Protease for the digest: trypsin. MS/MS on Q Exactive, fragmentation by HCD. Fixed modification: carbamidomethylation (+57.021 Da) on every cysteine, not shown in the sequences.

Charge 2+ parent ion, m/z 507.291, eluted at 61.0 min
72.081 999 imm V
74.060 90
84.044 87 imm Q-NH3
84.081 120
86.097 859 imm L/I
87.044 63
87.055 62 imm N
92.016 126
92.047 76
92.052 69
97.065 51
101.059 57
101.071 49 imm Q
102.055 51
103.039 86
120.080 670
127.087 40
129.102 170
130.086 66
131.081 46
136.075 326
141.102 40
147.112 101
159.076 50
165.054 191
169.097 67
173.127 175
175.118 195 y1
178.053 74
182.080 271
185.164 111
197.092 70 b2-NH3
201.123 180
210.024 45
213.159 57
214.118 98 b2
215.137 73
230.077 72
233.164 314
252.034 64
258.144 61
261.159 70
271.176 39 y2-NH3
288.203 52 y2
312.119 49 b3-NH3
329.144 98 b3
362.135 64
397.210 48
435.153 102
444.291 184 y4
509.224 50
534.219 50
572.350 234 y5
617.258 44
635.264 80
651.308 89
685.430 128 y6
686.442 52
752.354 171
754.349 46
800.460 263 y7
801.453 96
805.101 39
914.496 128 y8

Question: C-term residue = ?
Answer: The residue is arginine (R).

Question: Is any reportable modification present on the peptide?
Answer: No modifications to list.

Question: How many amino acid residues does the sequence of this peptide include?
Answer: It has 9 residues.

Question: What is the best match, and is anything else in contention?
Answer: VNDLQGVLR [0.99]

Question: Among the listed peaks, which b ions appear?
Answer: b2 and b3.